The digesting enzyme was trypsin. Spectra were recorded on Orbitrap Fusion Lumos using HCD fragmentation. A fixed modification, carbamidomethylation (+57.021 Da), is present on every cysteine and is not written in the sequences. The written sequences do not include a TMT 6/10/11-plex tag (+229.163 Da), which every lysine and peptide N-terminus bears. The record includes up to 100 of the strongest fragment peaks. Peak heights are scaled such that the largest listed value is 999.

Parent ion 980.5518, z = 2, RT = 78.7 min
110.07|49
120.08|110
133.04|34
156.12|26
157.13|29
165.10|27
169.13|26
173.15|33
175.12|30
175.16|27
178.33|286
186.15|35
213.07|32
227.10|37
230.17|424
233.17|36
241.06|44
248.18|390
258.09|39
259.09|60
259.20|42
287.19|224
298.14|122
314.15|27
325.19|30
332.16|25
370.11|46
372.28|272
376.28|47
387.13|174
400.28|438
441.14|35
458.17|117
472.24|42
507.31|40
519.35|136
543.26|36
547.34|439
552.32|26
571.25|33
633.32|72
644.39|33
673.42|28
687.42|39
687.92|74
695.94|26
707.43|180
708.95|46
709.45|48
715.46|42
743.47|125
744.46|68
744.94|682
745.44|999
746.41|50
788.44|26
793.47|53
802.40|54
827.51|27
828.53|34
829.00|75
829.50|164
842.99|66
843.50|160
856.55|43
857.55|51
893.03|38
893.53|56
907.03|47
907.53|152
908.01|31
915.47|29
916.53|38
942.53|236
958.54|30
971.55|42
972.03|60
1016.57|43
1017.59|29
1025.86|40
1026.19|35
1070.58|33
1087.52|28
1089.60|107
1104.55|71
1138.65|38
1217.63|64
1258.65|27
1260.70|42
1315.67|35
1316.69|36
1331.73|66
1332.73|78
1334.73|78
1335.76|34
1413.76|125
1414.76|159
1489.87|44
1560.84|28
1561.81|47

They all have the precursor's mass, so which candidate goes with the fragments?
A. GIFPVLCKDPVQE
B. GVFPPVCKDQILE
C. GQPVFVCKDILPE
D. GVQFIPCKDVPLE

A, namely GIFPVLCKDPVQE.

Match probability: 0.99
Fragment matches: 745.44 b9 2+ 13C; 744.94 b9 2+; 547.34 b3; 400.28 b2; 230.17 cleaved tag; 372.28 a2; 942.53 int. PVLCKD; 287.19 b1; 1414.76 y10 13C; 519.35 a3; 1413.76 y10; 743.47 b5; 120.08 Imm-F; 633.32 int. CKD; 1104.55 y7; 842.99 b11 2+; 1217.63 y8; 972.03 prec-NH3 2+; 259.09 y2-NH3; 793.47 b10 2+; 746.41 int. LCKD; 907.03 b12 2+; 856.55 b6; 1016.57 b7; 472.24 y4; 259.20 a1; 971.55 prec-H2O 2+; 687.42 b8 2+; 1316.69 y9; 133.04 Imm-C(cam); 644.39 b4; 325.19 int. PVQ; 1087.52 y7-NH3; 1560.84 y11